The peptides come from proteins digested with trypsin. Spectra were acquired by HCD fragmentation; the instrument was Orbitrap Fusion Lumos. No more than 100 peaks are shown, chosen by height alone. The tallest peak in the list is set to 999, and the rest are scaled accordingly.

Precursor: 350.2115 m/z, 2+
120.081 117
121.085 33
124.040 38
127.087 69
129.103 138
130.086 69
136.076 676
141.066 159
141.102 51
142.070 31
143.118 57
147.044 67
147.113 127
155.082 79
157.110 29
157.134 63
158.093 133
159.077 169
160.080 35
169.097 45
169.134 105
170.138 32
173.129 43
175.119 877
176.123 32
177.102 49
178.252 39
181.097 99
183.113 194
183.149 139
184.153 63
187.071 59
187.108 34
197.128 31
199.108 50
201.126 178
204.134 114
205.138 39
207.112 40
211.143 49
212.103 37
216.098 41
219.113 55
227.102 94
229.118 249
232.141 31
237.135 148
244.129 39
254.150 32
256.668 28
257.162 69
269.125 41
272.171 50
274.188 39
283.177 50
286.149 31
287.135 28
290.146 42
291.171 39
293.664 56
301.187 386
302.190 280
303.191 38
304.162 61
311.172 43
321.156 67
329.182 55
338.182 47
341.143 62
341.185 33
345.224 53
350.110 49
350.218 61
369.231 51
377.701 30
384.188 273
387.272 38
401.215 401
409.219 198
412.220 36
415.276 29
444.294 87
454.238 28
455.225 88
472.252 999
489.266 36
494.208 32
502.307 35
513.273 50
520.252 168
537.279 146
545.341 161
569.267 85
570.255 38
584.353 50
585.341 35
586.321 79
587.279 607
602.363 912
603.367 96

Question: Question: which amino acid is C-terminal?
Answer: Arginine, symbol R.

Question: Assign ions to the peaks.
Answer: 602.363 [y(6)]; 175.119 [y(1)]; 545.341 [y(5)]; 158.093 [y(1)-NH3]; 603.367 [y(6) isotope]; 155.082 [b(2)]; 127.087 [a(2)]; 257.162 [y(2)-NH3]; 329.182 [internal GGTL]; 584.353 [y(6)-H2O]; 216.098 [internal GGT]; 274.188 [y(2)]; 387.272 [y(3)]; 212.103 [b(3)]; 585.341 [y(6)-NH3]; 176.123 [y(1) isotope]; 157.110 [y(1)-H2O]

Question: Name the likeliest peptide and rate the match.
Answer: PGGTLVR
ID confidence: near certain

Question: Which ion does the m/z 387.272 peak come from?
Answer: That peak, m/z 387.272, is y(3): the last 3 residues (LVR), charge 1+.

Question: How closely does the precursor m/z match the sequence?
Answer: Calculation gives m/z 350.2110, hence an error of +1.3 ppm.

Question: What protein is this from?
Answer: DNA mismatch repair protein MutL (mutL, Q2RJG1), residues 124 to 130; it is shared, with other genes numbering 1.

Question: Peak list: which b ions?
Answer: b2 and b3.